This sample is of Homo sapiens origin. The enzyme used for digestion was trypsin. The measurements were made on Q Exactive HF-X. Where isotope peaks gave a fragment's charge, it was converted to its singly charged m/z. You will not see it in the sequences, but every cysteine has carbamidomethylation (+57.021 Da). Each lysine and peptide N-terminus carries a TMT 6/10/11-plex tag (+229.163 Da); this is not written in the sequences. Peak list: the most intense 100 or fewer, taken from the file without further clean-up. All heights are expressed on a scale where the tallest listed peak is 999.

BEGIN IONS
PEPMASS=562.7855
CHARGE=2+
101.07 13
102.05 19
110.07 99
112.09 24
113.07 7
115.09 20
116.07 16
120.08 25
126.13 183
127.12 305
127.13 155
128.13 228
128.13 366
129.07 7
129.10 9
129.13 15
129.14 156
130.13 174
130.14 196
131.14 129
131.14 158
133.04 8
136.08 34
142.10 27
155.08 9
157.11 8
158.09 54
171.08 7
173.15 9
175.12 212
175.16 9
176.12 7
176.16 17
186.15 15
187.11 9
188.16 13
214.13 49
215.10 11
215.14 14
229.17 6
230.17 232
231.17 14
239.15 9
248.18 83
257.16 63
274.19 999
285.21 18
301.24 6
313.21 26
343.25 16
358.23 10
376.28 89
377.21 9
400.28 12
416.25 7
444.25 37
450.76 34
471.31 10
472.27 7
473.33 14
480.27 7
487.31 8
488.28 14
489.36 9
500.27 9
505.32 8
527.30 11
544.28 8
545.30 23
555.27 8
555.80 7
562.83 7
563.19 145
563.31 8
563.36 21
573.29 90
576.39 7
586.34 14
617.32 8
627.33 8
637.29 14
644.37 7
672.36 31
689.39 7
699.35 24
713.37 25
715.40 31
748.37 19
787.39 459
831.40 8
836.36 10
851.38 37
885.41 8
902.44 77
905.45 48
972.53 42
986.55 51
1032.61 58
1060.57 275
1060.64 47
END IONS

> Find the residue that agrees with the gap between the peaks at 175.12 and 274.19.
Here the gap is 99.07, a match for valine (V) with its residue mass of 99.07.

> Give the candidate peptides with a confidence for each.
M[+15.9949]MEVDVR (prob. 90%)

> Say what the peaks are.
102.05 (imm(E)), 112.09 (imm(R-NH3)), 126.13 (tag reporter), 127.12 (tag reporter), 127.13 (tag reporter), 128.13 (tag reporter), 128.13 (tag reporter), 129.13 (tag reporter), 129.14 (tag reporter), 130.13 (tag reporter), 130.14 (tag reporter), 131.14 (tag reporter), 131.14 (tag reporter), 157.11 (y1-H2O), 158.09 (y1-NH3), 175.12 (y1), 176.12 (y1 iso1), 230.17 (tag ion), 231.17 (tag ion iso1), 257.16 (y2-NH3), 274.19 (y2), 377.21 (b1), 444.25 (b2-CH4SO), 488.28 (y4), 573.29 (b3-CH4SO), 617.32 (y5), 637.29 (b3), 672.36 (b4-CH4SO), 748.37 (y6), 787.39 (b5-CH4SO), 851.38 (b5)

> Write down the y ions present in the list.
y1, y2, y4, y5 and y6.

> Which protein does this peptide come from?
Sphingosine-1-phosphate lyase 1 (SGPL1, O95470), residues 264 to 270.

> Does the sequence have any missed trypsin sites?
Zero.